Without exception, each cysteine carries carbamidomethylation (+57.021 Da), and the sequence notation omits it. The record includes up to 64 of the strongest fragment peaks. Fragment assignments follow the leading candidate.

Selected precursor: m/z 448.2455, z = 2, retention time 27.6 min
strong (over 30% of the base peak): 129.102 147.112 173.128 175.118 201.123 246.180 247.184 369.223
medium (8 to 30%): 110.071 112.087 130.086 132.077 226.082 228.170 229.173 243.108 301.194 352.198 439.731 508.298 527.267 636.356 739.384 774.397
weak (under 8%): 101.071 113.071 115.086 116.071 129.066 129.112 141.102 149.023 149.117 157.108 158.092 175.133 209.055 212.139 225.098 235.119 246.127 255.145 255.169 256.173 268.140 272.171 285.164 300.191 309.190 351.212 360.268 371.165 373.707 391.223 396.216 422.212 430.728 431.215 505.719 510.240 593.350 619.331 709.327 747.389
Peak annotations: 175.12 (y1), 272.17 (y2), 369.22 (y3), 391.22 (y6++), 243.11 (b2), 371.17 (b3), 527.27 (b4), 157.11 (y1-H2O), 158.09 (y1-NH3), 255.15 (y2-NH3), 351.21 (y3-H2O), 352.20 (y3-NH3), 508.30 (y4-NH3), 636.36 (y5-NH3), 225.10 (b2-H2O), 226.08 (b2-NH3), 510.24 (b4-NH3), 439.73 (precursor-NH3++), 101.07 (imm(Q)), 112.09 (imm(R-NH3)), 129.11 (imm(R))
Hits:
- NQQRPPR | 0.99
Modified residues: none
Error: -2.2 ppm
Intensity explained: 29%
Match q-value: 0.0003
Precursor neutral mass: 894.476 Da
Cleavage: one end was not made by the enzyme

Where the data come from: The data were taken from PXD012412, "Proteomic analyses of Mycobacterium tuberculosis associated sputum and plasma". The study covers Mycobacterium tuberculosis and Homo sapiens. Recorded for this sample: extract: FASP tryptic digest. Protein cleavage by trypsin. Fragmentation by HCD; spectra measured on Q Exactive.